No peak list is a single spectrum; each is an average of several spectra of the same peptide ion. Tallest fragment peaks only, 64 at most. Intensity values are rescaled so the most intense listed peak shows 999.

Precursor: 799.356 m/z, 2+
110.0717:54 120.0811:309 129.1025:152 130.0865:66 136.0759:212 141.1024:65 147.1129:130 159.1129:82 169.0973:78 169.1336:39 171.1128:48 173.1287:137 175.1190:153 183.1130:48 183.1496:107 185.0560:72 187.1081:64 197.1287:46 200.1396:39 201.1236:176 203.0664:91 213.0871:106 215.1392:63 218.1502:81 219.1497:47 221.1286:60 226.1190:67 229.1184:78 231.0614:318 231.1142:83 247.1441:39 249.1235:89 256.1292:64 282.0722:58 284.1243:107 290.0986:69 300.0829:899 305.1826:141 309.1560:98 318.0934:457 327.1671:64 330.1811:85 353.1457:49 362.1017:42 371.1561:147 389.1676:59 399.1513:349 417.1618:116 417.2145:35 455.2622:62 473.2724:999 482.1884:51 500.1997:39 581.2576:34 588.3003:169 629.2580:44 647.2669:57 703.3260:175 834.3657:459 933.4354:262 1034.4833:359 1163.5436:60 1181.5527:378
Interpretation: DDSVFTVMDDPASAK
Match probability: 99%
Modified residues: none
Monoisotopic mass: 1596.6978 Da
Share of listed intensity explained: 82%
Source protein: Uncharacterized protein YdiY (ydiY, P76206)
Protein's organism: Escherichia coli
Peak assignments: immonium F at 120.0811 | y_1-H2O at 129.1025 | y_1-NH3 at 130.0865 | int PA-CO at 141.1024 | y_1 at 147.1129 | int SV-CO at 159.1129 | int PA at 169.0973 | int SV at 187.1081 | y_2-H2O at 200.1396 | y_2-NH3 at 201.1236 | a_2 at 203.0664 | int DP at 213.0871 | y_2 at 218.1502 | int VF-CO at 219.1497 | int FT-CO at 221.1286 | b_2 at 231.0614 | int VM at 231.1142 | int VF at 247.1441 | int FT at 249.1235 | int PAS at 256.1292 | int DPA at 284.1243 | a_3 at 290.0986 | b_3-H2O at 300.0829 | y_3 at 305.1826 | b_3 at 318.0934 | int PASA at 327.1671 | int MDD at 362.1017 | int DPAS at 371.1561 | a_4 at 389.1676 | b_4-H2O at 399.1513 | b_4 at 417.1618 | y_5-H2O at 455.2622 | y_5 at 473.2724 | y_6 at 588.3003 | b_6-H2O at 647.2669 | y_7 at 703.3260 | y_8 at 834.3657 | y_9 at 933.4354 | y_10 at 1034.4833 | y_11-H2O at 1163.5436 | y_11 at 1181.5527

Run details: The sample was obtained from Escherichia coli. The method of fragmentation was HCD.